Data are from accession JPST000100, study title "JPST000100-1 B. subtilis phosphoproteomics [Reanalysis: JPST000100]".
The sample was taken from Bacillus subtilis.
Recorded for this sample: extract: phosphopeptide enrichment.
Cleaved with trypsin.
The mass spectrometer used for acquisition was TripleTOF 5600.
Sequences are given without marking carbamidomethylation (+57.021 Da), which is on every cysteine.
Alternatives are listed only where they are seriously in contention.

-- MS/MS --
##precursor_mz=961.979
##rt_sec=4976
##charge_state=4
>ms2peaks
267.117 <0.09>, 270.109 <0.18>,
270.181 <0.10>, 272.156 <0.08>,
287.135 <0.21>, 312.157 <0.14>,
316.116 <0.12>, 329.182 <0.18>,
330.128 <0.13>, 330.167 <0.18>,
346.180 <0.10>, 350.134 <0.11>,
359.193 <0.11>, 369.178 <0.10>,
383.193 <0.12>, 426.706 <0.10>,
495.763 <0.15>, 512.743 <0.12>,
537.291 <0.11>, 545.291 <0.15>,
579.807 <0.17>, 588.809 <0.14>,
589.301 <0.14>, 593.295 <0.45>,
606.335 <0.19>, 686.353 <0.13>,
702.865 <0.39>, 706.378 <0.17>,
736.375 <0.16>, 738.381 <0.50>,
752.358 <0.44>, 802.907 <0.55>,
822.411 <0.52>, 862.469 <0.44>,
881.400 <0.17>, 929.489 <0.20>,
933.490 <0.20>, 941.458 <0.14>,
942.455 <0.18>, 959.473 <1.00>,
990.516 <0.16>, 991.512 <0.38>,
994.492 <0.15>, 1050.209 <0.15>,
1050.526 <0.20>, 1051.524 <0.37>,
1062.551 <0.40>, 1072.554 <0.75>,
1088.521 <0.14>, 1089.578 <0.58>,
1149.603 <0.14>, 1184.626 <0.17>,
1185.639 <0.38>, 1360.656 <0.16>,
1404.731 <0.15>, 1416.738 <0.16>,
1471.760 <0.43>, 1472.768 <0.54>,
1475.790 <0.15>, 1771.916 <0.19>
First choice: IGTPDDAARMIAFLASDEAEWITGQIIHSEGGFIRG, probability 0.90
PTMs: none
Share of listed intensity explained: 36%
Observed mass: 3843.887 Da
Annotation: 606.335 y_6, 822.411 y_8, 959.473 y_9, 1072.554 y_10, 1185.639 y_11, 1471.760 y_14, 736.375 y_14^2, 1050.526 y_19^2, 272.156 b_3, 1472.768 b_14, 589.301 y_6-NH3, 359.193 y_7-H2O^2, 941.458 y_9-H2O, 942.455 y_9-NH3, 287.135 internal-TGQ, 316.116 internal-DEA, 330.128 internal-EAE